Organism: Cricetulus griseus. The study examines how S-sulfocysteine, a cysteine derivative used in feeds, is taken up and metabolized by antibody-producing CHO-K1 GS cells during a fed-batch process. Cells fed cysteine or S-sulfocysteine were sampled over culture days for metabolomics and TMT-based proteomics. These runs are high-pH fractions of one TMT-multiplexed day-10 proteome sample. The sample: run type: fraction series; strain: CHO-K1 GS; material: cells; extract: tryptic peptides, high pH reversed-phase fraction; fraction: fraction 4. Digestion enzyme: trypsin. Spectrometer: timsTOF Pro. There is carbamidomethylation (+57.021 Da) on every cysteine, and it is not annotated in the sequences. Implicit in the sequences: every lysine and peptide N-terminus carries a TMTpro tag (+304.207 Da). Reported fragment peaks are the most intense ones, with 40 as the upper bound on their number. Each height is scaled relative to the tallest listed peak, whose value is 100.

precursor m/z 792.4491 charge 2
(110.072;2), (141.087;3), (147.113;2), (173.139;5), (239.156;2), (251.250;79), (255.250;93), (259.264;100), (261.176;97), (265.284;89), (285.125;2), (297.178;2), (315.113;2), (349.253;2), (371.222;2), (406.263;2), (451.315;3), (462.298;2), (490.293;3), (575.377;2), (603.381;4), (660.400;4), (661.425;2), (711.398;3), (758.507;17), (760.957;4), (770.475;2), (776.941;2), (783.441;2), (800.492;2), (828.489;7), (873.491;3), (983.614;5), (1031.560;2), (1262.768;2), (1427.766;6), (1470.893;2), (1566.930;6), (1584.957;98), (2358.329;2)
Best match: TFGTFSSTK - high
Mods: only the fixed ones | Molecular formula: C60[13C]14H116N12[15N]4O21 | Calculated mass: 1582.8852 Da | Share of listed intensity explained: 2% | Cleavages seen: 4 of 8 | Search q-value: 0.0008 | Observed mass: 1582.884 Da | Order not shown by the fragments: G3-T4, F5-T8
Explained peaks:
ion	m/z
y1+	451.315
b4+	711.398
y5+	873.491
prec-H2O++	783.441
b1+	406.263
y7+	1031.560